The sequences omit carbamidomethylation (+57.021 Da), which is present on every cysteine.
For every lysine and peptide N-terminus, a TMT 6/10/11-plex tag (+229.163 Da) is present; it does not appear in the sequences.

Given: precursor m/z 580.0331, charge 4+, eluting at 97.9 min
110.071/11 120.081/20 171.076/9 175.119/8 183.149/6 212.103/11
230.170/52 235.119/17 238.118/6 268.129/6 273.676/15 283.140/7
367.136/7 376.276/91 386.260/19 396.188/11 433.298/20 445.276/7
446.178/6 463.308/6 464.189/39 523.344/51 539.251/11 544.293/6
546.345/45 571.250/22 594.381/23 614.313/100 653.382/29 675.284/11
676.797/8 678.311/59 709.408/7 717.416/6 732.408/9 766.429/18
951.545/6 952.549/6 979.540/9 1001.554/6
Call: M(ox)WDPHNDPNAQGDAFK
Confidence: 0.99
Alternative assignments: nothing close
Modified residues: oxidation on M1 | Molecular formula: C96[13C]8H151N25[15N]2O31S | Calculated mass: 2316.0999 Da | Share of listed intensity explained: 65% | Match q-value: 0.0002
Matched peaks:
| m/z | ion |
|---|---|
| 376.276 | y1+ +K |
| 523.344 | y2+ +F |
| 594.381 | y3+ +A |
| 709.408 | y4+ +D |
| 766.429 | y5+ +G |
| 678.311 | b3+ +M(ox)WD |
| 571.250 | b7++ |
| 676.797 | b9++ +PN |
| 614.313 | b3-CH4SO+ |
| 283.140 | int. PNA |
| 367.136 | int. HND |
| 464.189 | int. DPHN |
| 675.284 | int. PHNDPN |
| 110.071 | imm. H |
| 120.081 | imm. F |
| 230.170 | tag ion |

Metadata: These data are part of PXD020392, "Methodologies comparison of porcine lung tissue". Sample organism: Sus scrofa domesticus. Lung proteins extracted by boiling in SDS/NP-40 lysis buffer, BCA and in-gel quantitation, TMT 11-plex labelling, peptide fractionation, Orbitrap LC-MS with MS2, SPS-MS3 or RTS-MS3 acquisition. Experimental condition: material: lung tissue; tmt mix: control and hydrogen sulfide inhalation lung samples; fraction: fraction 4. The protease here was trypsin. How were the spectra acquired? On Orbitrap Fusion Lumos, using HCD.